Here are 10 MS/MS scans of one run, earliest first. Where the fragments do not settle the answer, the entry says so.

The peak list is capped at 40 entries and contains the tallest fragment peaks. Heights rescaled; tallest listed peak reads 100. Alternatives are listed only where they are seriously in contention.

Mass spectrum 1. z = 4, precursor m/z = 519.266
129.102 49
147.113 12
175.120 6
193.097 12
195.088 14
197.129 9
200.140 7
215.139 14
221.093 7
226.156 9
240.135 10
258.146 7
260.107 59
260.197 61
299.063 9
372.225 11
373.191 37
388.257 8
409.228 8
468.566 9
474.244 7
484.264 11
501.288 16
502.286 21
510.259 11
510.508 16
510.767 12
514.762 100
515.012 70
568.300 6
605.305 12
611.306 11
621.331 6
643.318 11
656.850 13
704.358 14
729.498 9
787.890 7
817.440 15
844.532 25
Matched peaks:
147.113: y1
704.358: y6
817.440: y7
409.228: y7++
373.191: b7++
129.102: y1-H2O
514.762: precursor-H2O++++
515.012: precursor-NH3++++
Candidates, best first:
- KIETGSEGNNNLLESINNK, possible

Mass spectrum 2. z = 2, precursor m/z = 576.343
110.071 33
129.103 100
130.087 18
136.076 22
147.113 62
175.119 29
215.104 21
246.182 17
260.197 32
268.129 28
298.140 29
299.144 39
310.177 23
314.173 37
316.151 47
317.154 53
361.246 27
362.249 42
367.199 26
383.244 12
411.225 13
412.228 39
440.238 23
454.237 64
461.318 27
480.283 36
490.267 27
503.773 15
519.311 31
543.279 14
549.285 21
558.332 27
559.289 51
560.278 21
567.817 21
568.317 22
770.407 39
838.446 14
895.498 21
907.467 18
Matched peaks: none made
Candidates, best first: unknown

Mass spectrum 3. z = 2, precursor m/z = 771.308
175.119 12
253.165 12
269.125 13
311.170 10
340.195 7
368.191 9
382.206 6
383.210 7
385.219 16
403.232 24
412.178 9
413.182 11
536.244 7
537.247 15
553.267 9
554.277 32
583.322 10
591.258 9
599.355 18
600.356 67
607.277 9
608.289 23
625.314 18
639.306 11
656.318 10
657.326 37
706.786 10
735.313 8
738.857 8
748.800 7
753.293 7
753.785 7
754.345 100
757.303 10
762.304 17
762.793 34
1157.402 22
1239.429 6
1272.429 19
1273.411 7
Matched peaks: none made
Candidates, best first: unidentified

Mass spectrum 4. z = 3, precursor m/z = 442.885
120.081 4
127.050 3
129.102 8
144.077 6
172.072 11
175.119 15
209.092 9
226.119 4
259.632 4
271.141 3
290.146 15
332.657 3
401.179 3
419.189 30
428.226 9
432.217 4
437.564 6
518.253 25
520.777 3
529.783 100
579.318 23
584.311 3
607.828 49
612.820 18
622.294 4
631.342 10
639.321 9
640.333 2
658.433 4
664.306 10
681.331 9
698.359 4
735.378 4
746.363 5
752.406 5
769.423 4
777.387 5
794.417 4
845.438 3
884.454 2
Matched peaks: none made
Candidates, best first: unassigned
Several fragments fit a peptide of similar m/z: NGVGRVDIVEDR, 3+, precursor 443.57. Ions: b2 172.072, y1 175.119, b3 271.141, y2 290.146, y3 419.189, y4 518.253, y5 631.342, b7 698.359, y6 746.363, y7 845.438

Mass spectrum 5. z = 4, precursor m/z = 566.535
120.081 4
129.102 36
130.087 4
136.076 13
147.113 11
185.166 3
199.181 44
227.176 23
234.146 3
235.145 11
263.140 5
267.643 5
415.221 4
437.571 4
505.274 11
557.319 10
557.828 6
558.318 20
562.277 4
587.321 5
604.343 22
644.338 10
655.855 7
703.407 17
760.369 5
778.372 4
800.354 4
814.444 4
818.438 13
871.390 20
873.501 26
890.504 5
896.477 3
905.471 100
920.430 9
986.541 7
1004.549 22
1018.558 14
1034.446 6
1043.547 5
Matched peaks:
147.113: y1
562.277: b5
415.221: b8++
778.372: b13++
129.102: y1-H2O
130.087: y1-NH3
120.081: F immonium
136.076: Y immonium
Candidates, best first:
- ANRYGPGIFFVM[Oxidation]WFK[Acetyl]DEK, possible

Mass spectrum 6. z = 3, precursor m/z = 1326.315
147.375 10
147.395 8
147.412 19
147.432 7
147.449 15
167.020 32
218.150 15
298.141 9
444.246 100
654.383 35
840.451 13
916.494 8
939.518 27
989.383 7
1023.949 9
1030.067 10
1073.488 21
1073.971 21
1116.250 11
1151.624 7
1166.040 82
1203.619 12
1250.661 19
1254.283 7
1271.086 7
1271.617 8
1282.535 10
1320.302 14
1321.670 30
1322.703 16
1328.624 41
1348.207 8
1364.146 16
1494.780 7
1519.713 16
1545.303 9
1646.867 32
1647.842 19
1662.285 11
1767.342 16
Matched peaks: none made
Candidates, best first: no confident match

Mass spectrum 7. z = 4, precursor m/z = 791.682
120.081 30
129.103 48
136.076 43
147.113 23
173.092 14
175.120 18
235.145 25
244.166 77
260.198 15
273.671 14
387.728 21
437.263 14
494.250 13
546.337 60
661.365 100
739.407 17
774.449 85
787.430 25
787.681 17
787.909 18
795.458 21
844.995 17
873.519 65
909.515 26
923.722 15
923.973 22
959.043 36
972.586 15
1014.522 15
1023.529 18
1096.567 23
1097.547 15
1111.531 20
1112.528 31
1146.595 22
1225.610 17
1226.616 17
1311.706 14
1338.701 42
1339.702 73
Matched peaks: none made
Candidates, best first: unknown

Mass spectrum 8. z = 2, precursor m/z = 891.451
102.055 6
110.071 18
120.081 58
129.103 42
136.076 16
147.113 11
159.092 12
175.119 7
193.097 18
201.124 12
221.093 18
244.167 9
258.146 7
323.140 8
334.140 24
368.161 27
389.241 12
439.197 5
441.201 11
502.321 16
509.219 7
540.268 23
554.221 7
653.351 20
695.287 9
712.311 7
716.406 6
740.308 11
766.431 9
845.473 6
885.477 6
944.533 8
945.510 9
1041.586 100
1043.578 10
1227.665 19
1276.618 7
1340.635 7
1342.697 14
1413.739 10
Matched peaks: none made
Candidates, best first: unknown
Several fragments fit a peptide of similar m/z: GYFADWPVEDVIIEK, 2+, precursor 890.94. Ions: y1 147.113, b2 221.093, b3 368.161, y3 389.241, b4 439.197, y4 502.321, b5 554.221, b6 740.308, y8 944.533, y9 1041.586, y10 1227.665, y11 1342.697

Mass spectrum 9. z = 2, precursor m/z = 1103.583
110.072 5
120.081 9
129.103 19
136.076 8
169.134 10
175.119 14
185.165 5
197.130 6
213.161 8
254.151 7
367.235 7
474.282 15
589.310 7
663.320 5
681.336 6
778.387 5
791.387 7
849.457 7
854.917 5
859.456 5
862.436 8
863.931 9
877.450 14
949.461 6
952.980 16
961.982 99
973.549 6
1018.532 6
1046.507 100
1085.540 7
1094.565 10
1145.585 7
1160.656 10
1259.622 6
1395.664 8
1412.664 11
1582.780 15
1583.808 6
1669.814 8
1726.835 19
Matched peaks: none made
Candidates, best first: no confident match

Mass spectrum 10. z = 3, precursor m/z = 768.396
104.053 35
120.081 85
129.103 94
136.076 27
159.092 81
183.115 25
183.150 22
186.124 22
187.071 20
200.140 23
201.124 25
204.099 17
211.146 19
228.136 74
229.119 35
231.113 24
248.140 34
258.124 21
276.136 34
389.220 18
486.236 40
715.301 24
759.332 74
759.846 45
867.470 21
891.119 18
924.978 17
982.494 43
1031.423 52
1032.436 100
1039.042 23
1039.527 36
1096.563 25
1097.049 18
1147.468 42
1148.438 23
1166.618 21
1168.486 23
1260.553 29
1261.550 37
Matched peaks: none made
Candidates, best first: unidentified

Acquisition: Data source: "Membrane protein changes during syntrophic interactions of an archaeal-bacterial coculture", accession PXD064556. Species in the dataset: Nitratidesulfovibrio vulgaris str. Hildenborough and Methanococcus maripaludis S2. Recorded for this sample: treatment: monoculture; material: whole cells; medium: CCMA medium, anaerobic, 37 °C; time: stationary phase. The enzyme used for digestion was trypsin. Instrument: Orbitrap Exploris 480; fragmentation: HCD.